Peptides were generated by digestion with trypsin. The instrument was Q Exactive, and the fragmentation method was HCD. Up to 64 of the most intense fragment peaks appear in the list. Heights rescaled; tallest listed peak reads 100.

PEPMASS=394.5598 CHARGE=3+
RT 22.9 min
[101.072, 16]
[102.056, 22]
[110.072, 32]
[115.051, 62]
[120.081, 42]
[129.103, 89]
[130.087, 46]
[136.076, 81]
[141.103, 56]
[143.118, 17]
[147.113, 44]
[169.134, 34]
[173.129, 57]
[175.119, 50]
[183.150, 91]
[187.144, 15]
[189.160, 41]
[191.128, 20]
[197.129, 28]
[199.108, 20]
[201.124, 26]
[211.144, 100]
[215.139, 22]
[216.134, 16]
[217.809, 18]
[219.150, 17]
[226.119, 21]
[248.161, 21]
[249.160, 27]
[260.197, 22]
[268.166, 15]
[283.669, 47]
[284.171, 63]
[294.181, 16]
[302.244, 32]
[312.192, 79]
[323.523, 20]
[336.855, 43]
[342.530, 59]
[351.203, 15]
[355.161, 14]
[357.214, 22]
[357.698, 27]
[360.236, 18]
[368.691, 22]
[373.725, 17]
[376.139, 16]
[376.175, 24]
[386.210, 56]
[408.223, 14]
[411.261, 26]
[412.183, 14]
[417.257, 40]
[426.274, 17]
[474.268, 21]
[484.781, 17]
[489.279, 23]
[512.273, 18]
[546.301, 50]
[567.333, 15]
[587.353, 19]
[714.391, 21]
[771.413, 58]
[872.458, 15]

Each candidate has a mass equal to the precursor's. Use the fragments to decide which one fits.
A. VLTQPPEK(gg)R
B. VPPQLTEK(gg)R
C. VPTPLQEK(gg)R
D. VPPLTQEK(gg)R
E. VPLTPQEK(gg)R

It is E, VPLTPQEK(gg)R.

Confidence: confident, 99%
Fragment ions:
101.072 immonium Q
102.056 immonium E
169.134 a2
175.119 y1
197.129 b2
386.210 y5++
411.261 b4
417.257 y2
546.301 y3
771.413 y5
872.458 y6